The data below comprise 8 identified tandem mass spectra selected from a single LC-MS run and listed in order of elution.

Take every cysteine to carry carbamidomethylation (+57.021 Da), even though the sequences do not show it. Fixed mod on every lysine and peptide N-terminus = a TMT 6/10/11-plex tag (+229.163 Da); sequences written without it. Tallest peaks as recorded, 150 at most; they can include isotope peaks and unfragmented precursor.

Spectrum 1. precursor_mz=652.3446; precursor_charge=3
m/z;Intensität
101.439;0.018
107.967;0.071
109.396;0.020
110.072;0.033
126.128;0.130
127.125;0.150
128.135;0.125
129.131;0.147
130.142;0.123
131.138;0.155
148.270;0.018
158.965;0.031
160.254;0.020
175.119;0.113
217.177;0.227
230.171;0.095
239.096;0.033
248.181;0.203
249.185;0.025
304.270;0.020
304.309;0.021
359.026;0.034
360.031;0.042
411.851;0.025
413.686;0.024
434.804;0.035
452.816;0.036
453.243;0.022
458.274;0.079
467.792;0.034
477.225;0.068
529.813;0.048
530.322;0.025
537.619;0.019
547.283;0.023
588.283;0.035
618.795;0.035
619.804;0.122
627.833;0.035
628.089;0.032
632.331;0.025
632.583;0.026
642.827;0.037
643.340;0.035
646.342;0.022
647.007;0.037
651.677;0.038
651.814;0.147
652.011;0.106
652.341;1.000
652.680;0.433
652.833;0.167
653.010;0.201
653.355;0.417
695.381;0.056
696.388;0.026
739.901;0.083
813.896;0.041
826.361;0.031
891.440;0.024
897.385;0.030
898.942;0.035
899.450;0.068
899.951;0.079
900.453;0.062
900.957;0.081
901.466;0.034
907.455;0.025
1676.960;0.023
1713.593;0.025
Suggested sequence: VNKEEAPHDCAAR
Confidence: very likely, 90%
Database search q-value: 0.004
Neutral mass: 1954.012 Da
Fragment assignments: 652.341 parent+++; 652.680 parent+++ iso1; 653.010 parent+++ iso2; 131.138 reporter ion; 127.125 reporter ion; 129.131 reporter ion; 126.128 reporter ion; 128.135 reporter ion; 130.142 reporter ion; 175.119 y1+; 230.171 intact tag; 739.901 b9++; 477.225 y4+; 529.813 b5++; 813.896 y12++; 110.072 imm(H); 826.361 y7+; 897.385 y8+; 413.686 y7++; 646.342 parent-H2O+++

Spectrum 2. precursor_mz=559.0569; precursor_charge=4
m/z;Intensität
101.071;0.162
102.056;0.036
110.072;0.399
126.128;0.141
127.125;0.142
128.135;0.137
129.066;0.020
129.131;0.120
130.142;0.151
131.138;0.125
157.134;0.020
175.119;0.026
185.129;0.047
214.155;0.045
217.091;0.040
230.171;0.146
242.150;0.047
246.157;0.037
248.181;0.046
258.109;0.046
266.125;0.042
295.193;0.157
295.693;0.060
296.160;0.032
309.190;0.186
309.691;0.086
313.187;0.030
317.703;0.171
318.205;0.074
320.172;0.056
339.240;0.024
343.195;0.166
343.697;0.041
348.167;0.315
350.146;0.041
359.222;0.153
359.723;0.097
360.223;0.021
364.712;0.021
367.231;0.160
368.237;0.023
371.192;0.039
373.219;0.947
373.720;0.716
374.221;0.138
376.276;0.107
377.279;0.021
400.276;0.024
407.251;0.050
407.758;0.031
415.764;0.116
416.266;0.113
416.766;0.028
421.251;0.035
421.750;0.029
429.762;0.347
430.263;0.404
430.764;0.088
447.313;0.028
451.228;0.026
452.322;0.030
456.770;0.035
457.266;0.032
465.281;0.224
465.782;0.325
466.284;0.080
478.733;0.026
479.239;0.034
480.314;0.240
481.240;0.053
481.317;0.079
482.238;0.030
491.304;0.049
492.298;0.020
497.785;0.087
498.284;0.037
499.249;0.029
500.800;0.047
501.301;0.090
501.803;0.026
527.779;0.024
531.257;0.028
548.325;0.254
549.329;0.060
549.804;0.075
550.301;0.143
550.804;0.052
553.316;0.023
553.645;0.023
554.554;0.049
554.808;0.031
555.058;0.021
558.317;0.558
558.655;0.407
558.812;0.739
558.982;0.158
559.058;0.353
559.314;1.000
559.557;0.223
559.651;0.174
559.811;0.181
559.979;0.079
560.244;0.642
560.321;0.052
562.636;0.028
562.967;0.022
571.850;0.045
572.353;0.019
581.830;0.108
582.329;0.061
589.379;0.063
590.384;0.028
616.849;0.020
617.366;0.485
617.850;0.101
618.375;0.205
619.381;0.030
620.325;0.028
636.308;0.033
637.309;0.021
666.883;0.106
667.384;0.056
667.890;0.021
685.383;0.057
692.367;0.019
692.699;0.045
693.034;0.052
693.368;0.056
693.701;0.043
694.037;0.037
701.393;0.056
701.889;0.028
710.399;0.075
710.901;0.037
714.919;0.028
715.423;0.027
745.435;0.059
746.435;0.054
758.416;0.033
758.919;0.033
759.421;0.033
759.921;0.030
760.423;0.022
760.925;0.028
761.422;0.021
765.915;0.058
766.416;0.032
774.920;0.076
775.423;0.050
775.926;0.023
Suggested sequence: DKYEPAAVSEHGDK
Confidence: near certain, 99%
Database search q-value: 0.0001
Neutral mass: 2232.198 Da
Fragment assignments: 110.072 imm(H); 559.058 parent++++; 548.325 y3+; 343.195 y4++; 130.142 reporter ion; 230.171 intact tag; 127.125 reporter ion; 126.128 reporter ion; 128.135 reporter ion; 131.138 reporter ion; 129.131 reporter ion; 581.830 b6++; 376.276 y1+; 666.883 b8++; 497.785 b4++; 774.920 b10++; 710.399 b9++; 582.329 b6++ iso1; 549.329 y3+ iso1; 765.915 b10-H2O++; 685.383 y4+; 667.384 b8++ iso1; 701.393 b9-H2O++; 775.423 b10++ iso1; 554.554 parent-H2O++++; 491.304 y2+; 242.150 AAV internal; 343.697 y4++ iso1; 710.901 b9++ iso1; 498.284 b4++ iso1; 246.157 y2++; 102.056 imm(E); 766.416 b10-H2O++ iso1; 554.808 parent-H2O++++ iso1; 701.889 b9-H2O++ iso1; 562.636 b11+++; 620.325 y10++; 775.926 b10++ iso2; 562.967 b11+++ iso1; 667.890 b8++ iso2; 555.058 parent-H2O++++ iso2; 377.279 y1+ iso1

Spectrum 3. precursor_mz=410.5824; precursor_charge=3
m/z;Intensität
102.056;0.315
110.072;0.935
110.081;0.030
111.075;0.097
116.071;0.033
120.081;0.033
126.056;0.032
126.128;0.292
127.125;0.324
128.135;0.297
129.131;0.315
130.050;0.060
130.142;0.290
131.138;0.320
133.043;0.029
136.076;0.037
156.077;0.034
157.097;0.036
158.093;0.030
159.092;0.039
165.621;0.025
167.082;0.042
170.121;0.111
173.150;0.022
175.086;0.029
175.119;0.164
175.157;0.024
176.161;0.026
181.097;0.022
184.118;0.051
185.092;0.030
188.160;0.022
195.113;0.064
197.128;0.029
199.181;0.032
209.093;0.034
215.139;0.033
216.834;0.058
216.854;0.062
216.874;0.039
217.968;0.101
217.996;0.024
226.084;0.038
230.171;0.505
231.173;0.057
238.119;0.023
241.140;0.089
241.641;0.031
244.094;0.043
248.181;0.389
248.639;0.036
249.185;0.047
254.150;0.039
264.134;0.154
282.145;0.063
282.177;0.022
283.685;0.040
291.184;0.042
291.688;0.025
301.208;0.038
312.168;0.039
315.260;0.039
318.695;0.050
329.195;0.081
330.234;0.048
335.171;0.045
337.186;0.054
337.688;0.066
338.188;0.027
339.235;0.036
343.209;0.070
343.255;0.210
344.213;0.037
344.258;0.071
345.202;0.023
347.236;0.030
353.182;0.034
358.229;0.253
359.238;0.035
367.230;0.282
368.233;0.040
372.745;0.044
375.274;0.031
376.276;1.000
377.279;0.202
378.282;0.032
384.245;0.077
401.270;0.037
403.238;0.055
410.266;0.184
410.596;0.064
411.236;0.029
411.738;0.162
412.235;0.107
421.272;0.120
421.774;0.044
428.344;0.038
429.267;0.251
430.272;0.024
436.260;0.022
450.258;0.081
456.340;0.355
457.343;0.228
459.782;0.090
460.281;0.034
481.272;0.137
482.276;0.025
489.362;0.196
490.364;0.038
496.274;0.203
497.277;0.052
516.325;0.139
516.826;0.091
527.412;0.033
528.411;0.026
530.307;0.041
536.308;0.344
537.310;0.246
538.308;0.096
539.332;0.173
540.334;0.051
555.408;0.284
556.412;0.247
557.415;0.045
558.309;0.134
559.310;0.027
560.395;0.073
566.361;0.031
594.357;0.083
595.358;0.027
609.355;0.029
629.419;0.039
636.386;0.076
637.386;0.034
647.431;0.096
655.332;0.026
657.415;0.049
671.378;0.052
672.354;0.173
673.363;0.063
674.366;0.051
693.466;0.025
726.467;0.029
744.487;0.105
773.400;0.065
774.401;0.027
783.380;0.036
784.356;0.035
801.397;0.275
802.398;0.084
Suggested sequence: HNLPPLPGR
Confidence: near certain, 99%
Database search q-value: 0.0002
Neutral mass: 1228.725 Da
Fragment assignments: 110.072 imm(H); 230.171 intact tag; 127.125 reporter ion; 131.138 reporter ion; 129.131 reporter ion; 128.135 reporter ion; 126.128 reporter ion; 130.142 reporter ion; 367.230 b1+; 539.332 y5+; 175.119 y1+; 481.272 b2+; 111.075 imm(H) iso1; 241.140 b2++; 594.357 b3+; 329.195 y3+; 636.386 y6+; 231.173 intact tag iso1; 540.334 y5+ iso1; 184.118 b1++; 318.695 y6++; 368.233 b1+ iso1; 312.168 y3-NH3+; 339.235 a1+; 637.386 y6+ iso1; 566.361 a3+; 241.641 b2++ iso1; 158.093 y1-NH3+; 595.358 b3+ iso1; 482.276 b2+ iso1
Further peaks fit a co-eluting peptide: QAENEPPSALK, charge 4, m/z 411.24; its peaks: 376.276 y1+; 429.267 b2+; 489.362 y2+; 558.309 b3+; 560.395 y3+; 647.431 y4+; 672.354 b4+; 744.487 y5+; 801.397 b5+

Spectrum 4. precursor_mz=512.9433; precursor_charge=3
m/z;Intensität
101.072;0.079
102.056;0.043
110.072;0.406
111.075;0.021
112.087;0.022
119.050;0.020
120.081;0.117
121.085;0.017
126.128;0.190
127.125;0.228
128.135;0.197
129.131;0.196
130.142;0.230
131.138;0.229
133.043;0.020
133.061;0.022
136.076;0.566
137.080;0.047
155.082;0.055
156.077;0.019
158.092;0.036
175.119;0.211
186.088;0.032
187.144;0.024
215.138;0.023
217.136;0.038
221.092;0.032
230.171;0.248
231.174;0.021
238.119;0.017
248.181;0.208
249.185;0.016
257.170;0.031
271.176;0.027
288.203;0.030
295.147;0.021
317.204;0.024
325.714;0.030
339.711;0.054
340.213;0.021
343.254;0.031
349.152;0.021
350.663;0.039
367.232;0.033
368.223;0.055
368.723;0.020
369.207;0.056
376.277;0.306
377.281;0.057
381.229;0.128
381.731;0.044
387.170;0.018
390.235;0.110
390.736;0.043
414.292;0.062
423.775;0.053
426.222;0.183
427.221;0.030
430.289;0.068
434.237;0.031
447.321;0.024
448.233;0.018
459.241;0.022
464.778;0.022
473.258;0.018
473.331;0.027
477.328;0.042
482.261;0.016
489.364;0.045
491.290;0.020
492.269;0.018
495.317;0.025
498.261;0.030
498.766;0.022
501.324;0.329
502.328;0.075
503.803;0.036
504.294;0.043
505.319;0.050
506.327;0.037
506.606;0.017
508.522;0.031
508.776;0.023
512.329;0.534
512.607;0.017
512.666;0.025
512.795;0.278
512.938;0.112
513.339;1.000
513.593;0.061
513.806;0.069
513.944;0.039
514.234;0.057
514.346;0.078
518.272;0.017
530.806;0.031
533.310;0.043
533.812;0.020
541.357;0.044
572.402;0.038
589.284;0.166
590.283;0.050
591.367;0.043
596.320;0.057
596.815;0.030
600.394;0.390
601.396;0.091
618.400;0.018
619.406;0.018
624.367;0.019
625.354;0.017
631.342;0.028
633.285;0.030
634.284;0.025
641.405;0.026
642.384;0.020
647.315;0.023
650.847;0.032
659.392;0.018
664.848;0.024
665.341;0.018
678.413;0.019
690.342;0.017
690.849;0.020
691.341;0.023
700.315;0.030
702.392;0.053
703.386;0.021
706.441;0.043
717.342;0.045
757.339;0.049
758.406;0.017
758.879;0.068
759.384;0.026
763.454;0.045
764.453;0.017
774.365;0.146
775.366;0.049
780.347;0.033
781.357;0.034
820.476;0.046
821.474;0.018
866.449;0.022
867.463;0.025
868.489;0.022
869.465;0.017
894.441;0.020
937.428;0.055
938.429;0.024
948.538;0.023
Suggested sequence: SIAVYGQYGGHR
Confidence: near certain, 99%
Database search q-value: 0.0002
Neutral mass: 1535.808 Da
Fragment assignments: 136.076 imm(Y); 110.072 imm(H); 600.394 b4+; 501.324 b3+; 230.171 intact tag; 130.142 reporter ion; 131.138 reporter ion; 127.125 reporter ion; 175.119 y1+; 128.135 reporter ion; 129.131 reporter ion; 126.128 reporter ion; 426.222 y4+; 589.284 y5+; 774.365 y7+; 601.396 b4+ iso1; 101.072 imm(Q); 502.328 b3+ iso1; 430.289 b2+; 937.428 y8+; 590.283 y5+ iso1; 757.339 y7-NH3+; 775.366 y7+ iso1; 137.080 imm(Y) iso1; 820.476 b6+; 763.454 b5+; 717.342 y6+; 350.663 y6-NH3++; 572.402 a4+; 158.092 y1-NH3+; 186.088 GQ internal; 221.092 YG internal; 700.315 y6-NH3+; 427.221 y4+ iso1; 473.331 a3+; 938.429 y8+ iso1; 317.204 b1+; 948.538 b7+; 112.087 imm(R-NH3); 111.075 imm(H) iso1; 231.174 intact tag iso1; 349.152 YGQ internal; 295.147 y5++; 821.474 b6+ iso1; 764.453 b5+ iso1

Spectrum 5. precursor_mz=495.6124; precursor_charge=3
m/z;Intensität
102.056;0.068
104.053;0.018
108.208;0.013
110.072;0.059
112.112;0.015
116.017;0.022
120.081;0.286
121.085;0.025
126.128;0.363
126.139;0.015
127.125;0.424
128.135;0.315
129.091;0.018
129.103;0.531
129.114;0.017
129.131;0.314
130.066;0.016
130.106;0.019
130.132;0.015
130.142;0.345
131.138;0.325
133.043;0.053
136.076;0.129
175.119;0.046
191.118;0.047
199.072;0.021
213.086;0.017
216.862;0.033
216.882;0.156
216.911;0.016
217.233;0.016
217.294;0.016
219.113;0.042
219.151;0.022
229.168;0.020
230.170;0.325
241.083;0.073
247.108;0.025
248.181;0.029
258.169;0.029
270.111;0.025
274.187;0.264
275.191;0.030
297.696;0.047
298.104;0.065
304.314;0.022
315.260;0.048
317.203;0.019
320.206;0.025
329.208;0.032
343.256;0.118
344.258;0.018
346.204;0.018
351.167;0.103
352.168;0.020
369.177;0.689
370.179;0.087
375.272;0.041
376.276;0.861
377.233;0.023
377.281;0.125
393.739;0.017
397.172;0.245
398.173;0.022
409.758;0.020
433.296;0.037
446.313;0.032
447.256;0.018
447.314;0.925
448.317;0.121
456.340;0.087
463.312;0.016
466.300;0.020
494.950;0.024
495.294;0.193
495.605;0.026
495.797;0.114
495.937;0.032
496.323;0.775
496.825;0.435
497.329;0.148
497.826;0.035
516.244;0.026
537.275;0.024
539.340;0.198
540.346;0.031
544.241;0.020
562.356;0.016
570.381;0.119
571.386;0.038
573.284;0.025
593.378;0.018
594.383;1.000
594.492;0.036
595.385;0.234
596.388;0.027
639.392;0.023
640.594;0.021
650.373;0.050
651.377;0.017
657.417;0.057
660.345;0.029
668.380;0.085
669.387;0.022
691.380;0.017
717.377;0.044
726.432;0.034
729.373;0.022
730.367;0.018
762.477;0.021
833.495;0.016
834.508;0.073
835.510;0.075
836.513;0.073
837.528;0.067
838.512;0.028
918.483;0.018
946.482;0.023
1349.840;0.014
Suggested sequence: LLNSCEYK
Confidence: near certain, 99%
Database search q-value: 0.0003
Neutral mass: 1483.815 Da
Fragment assignments: 376.276 y1+; 127.125 reporter ion; 126.128 reporter ion; 130.142 reporter ion; 230.170 intact tag; 131.138 reporter ion; 128.135 reporter ion; 129.131 reporter ion; 539.340 y2+; 136.076 imm(Y); 377.281 y1+ iso1; 570.381 b3+; 343.256 b1+; 456.340 b2+; 668.380 y3+; 102.056 imm(E); 657.417 b4+; 133.043 imm(C(cam)); 650.373 y3-H2O+; 315.260 a1+; 571.386 b3+ iso1; 540.346 y2+ iso1; 639.392 b4-H2O+; 946.482 b6+; 669.387 y3+ iso1; 344.258 b1+ iso1; 651.377 y3-H2O+ iso1; 130.132 reporter ion

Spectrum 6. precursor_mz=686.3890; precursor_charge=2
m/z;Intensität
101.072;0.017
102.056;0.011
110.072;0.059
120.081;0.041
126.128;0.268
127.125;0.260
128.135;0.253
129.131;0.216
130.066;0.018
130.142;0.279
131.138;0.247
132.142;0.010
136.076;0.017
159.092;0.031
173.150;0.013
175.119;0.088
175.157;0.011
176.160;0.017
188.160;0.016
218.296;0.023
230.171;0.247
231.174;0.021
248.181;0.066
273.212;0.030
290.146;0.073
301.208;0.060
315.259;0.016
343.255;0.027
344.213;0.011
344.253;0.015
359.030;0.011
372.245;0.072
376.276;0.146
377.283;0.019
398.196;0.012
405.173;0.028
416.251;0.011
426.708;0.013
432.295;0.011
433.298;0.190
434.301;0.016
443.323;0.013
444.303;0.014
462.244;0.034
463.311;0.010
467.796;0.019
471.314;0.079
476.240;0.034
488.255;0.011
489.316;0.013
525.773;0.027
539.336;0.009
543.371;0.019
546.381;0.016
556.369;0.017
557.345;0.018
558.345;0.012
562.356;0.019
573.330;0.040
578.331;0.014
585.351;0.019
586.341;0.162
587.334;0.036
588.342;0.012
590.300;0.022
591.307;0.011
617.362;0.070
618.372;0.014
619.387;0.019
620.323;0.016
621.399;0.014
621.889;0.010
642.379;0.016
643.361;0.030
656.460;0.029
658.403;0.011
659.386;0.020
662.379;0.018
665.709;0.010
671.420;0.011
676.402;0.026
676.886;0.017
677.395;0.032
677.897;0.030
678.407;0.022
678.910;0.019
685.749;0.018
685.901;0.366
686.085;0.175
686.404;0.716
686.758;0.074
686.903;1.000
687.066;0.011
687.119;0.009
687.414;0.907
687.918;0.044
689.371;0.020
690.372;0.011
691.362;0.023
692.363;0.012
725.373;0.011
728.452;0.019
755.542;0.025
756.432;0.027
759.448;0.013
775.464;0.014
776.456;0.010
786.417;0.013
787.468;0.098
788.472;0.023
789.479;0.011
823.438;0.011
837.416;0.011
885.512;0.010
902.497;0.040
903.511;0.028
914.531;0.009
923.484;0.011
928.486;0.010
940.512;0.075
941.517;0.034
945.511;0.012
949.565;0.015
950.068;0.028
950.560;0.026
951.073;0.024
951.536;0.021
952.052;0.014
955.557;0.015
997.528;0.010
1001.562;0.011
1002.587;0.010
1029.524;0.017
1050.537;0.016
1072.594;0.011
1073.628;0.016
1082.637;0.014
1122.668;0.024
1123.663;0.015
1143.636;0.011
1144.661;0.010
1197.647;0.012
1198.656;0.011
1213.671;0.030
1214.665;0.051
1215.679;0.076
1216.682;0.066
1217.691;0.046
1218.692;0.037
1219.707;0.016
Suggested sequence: LTVIVPDDDR
Confidence: very likely, 90%
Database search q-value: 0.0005
Neutral mass: 1370.763 Da
Fragment assignments: 130.142 reporter ion; 126.128 reporter ion; 127.125 reporter ion; 128.135 reporter ion; 131.138 reporter ion; 230.171 intact tag; 129.131 reporter ion; 175.119 y1+; 290.146 y2+; 656.460 b4+; 405.173 y3+; 343.255 b1+; 231.174 intact tag iso1; 543.371 b3+; 1029.524 y9+; 315.259 a1+; 1082.637 b8+; 444.303 b2+; 132.142 reporter ion iso1

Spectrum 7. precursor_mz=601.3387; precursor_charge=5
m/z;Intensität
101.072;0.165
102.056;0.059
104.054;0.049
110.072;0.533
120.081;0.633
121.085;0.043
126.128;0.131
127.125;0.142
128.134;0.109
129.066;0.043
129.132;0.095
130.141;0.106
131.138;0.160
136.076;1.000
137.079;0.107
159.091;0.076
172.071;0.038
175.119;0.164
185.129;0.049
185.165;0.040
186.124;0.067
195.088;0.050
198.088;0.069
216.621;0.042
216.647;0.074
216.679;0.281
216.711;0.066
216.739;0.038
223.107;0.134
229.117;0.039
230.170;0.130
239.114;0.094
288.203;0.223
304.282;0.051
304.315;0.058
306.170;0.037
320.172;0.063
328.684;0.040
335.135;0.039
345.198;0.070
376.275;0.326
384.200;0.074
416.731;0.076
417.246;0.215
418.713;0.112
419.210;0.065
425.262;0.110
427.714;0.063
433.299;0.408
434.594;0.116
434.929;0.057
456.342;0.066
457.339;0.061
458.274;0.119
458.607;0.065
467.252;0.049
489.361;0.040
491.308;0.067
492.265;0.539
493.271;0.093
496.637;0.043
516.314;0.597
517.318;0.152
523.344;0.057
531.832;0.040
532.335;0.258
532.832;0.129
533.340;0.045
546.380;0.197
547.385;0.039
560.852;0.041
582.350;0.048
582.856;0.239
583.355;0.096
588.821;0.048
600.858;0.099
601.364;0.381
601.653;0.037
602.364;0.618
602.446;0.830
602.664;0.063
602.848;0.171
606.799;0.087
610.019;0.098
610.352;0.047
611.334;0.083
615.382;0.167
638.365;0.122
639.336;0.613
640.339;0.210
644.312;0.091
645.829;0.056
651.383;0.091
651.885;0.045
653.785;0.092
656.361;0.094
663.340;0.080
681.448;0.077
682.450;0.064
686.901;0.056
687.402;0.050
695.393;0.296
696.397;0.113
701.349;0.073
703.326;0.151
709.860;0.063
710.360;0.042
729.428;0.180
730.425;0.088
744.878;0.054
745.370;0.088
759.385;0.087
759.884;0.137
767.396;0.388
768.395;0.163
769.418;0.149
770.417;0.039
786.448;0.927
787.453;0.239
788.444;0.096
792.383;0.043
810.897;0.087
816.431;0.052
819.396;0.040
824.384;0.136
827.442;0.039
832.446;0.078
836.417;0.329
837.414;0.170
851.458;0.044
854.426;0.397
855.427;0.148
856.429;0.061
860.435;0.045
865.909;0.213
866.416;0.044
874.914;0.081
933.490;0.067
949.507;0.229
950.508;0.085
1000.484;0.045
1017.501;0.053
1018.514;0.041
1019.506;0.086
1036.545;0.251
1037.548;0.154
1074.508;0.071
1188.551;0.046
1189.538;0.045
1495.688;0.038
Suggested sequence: KLTFDTHALVQDLETHGFDK
Confidence: near certain, 99%
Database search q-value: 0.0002
Neutral mass: 3001.657 Da
Fragment assignments: 120.081 imm(F); 110.072 imm(H); 376.275 y1+; 695.393 y4+; 532.335 b5++; 582.856 b6++; 101.072 imm(Q); 131.138 reporter ion; 127.125 reporter ion; 759.884 y11++ iso1; 126.128 reporter ion; 230.170 intact tag; 532.832 b5++ iso1; 638.365 y3+; 458.274 b8+++; 434.594 b7+++; 696.397 y4+ iso1; 128.134 reporter ion; 130.141 reporter ion; 610.019 b12+++; 583.355 b6++ iso1; 129.132 reporter ion; 651.383 b7++; 759.385 y11++; 1019.506 y16-NH3++; 832.446 y5+; 416.731 y5++; 701.349 y10-NH3++; 933.490 y6+; 491.308 y2+; 458.607 b8+++ iso1; 709.860 y10++; 102.056 imm(E); 434.929 b7+++ iso1; 645.829 y9++; 686.901 b8++; 687.402 b8++ iso1; 467.252 y6++; 610.352 b12+++ iso1; 651.885 b7++ iso1; 851.458 y13++; 121.085 imm(F) iso1; 710.360 y10++ iso1

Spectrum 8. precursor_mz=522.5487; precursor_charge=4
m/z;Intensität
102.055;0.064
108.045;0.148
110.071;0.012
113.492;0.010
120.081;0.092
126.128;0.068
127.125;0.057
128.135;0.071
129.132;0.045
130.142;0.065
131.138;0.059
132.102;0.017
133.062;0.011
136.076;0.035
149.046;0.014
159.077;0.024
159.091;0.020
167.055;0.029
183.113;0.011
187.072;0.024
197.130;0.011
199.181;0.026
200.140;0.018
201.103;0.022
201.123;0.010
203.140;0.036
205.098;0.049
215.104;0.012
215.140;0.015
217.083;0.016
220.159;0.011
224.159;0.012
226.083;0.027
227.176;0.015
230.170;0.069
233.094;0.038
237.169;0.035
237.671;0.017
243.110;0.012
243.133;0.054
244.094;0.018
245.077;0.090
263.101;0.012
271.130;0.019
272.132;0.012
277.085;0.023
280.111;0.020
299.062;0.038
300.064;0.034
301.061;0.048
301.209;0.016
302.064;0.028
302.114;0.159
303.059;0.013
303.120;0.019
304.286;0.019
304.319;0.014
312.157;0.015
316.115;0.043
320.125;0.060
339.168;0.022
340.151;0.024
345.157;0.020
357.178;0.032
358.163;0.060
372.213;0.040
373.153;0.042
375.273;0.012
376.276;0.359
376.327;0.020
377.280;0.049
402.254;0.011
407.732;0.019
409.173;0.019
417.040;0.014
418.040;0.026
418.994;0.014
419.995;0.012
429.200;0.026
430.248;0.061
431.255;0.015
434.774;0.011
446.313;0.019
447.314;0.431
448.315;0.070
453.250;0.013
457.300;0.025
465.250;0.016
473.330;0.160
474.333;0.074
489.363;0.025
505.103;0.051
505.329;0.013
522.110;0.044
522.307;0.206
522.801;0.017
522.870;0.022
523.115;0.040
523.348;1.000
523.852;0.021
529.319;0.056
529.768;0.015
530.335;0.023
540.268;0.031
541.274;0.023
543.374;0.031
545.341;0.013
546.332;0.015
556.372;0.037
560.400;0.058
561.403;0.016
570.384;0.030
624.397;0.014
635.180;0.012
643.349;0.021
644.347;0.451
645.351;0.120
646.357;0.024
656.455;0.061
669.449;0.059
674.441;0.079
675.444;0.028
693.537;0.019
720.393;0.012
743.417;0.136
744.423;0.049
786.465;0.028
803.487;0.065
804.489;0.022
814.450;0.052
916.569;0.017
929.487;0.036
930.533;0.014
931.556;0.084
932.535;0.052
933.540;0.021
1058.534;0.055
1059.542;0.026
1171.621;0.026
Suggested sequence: AEVDVADELLENLAK
Confidence: near certain, 99%
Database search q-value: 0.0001
Neutral mass: 2086.166 Da
Fragment assignments: 644.347 b4+; 447.314 y2+; 376.276 y1+; 743.417 b5+; 645.351 b4+ iso1; 245.077 DE internal; 674.441 y4+; 128.135 reporter ion; 448.315 y2+ iso1; 230.170 intact tag; 126.128 reporter ion; 130.142 reporter ion; 803.487 y5+; 102.055 imm(E); 430.248 b2+; 358.163 DEL internal; 131.138 reporter ion; 560.400 y3+; 127.125 reporter ion; 529.319 b3+; 1058.534 b8+; 243.133 EL internal; 814.450 b6+; 377.280 y1+ iso1; 744.423 b5+ iso1; 129.132 reporter ion; 316.115 ADE internal; 929.487 b7+; 357.178 LEN internal; 543.374 y3-NH3+; 786.465 y5-NH3+; 675.444 y4+ iso1; 226.083 EN-H2O internal; 1059.542 b8+ iso1; 1171.621 b9+; 199.181 LL-CO internal; 429.200 ADEL internal; 159.077 AD-CO internal; 340.151 DEL-H2O internal; 646.357 b4+ iso2; 187.072 AD internal; 804.489 y5+ iso1; 339.168 LEN-H2O internal; 244.094 EN internal; 916.569 y6+; 301.209 b1+; 217.083 DE-CO internal; 561.403 y3+ iso1; 227.176 LL internal; 215.140 EL-CO internal; 431.255 b2+ iso1; 215.104 VD internal; 224.159 y2++

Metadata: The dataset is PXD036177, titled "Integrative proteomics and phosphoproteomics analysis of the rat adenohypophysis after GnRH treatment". The sample was obtained from Rattus norvegicus. Recorded for this sample: material: adenohypophysis; multiplexed conditions: negative control and GnRH (gonadorelin) treated. Enzyme used for proteolysis: trypsin. Acquired on Q Exactive HF with HCD.